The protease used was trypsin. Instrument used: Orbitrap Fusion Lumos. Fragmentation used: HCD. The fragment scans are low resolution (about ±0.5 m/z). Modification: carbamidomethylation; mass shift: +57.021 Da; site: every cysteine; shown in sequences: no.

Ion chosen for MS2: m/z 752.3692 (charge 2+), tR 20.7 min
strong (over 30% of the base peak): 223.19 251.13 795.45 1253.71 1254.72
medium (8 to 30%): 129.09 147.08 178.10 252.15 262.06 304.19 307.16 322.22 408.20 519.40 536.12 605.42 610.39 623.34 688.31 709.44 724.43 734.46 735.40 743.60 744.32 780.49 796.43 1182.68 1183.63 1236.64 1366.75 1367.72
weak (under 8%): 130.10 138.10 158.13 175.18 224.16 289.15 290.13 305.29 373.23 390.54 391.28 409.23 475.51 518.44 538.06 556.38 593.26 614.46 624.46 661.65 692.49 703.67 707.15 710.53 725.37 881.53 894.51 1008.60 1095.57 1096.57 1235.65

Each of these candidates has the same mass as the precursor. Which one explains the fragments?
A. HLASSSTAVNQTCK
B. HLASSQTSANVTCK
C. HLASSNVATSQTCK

C
Matched b and y fragment ions: 13 for A, 16 for B and 21 for C.

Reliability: 0.99
Peak labels:
y1: 147.08
y2: 307.16
y3: 408.20
y5: 623.34
y6: 724.43
y7: 795.45
y8: 894.51
y9: 1008.60
y10: 1095.57
y11: 1182.68
y12: 1253.71
y13: 1366.75
b2: 251.13
b3: 322.22
b6: 610.39
b7: 709.44
b8: 780.49
b9: 881.53
b11: 1096.57
y1-H2O: 129.09
y2-H2O: 289.15
y4-H2O: 518.44
y5-H2O: 605.42
y12-H2O: 1235.65
y12-NH3: 1236.64
b3-H2O: 304.19
b6-NH3: 593.26
b7-NH3: 692.49
a2: 223.19
p-H2O++: 743.60
y5 isotope: 624.46
b7 isotope: 710.53
y6 isotope: 725.37
y7 isotope: 796.43
y11 isotope: 1183.63
y12 isotope: 1254.72
y13 isotope: 1367.72